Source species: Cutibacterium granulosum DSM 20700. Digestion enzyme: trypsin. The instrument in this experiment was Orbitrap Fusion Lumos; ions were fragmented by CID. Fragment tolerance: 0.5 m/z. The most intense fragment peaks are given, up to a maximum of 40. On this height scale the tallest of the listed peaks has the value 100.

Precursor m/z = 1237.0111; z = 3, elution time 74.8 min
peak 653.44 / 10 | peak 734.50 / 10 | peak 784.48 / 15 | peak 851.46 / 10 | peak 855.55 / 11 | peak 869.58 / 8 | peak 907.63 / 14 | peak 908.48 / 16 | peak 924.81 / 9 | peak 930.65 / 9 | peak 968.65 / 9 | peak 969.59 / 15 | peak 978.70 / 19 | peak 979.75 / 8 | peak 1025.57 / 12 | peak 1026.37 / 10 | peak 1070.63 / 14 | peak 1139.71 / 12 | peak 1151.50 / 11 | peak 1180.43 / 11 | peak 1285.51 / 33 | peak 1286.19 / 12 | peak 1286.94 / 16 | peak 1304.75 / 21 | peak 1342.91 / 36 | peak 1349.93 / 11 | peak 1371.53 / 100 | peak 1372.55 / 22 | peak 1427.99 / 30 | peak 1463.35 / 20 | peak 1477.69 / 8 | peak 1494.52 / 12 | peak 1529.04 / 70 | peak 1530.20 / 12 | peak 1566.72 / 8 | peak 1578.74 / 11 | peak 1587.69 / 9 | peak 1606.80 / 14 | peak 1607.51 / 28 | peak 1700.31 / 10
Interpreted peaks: [(1371.53, "y28²⁺"), (1529.04, "y31²⁺"), (1342.91, "y27²⁺"), (1285.51, "y26²⁺"), (1427.99, "y29²⁺"), (1463.35, "y30²⁺"), (784.48, "b8"), (1606.80, "y33²⁺"), (1025.57, "b11"), (1151.50, "y23²⁺"), (1180.43, "y24²⁺"), (1578.74, "y32²⁺"), (855.55, "b9"), (653.44, "b7"), (1026.37, "b11+i"), (968.65, "b10")]
Potential peptides:
1. LVVGQGVMAIGN[Deamidated]PLGLSGSVTTGVISALNRPVTTSGER, 0.45
2. LVVGQGVMAIGNPLGLSGSVTTGVISALN[Deamidated]RPVTTSGER, 0.25
These differ only in where the modification sits.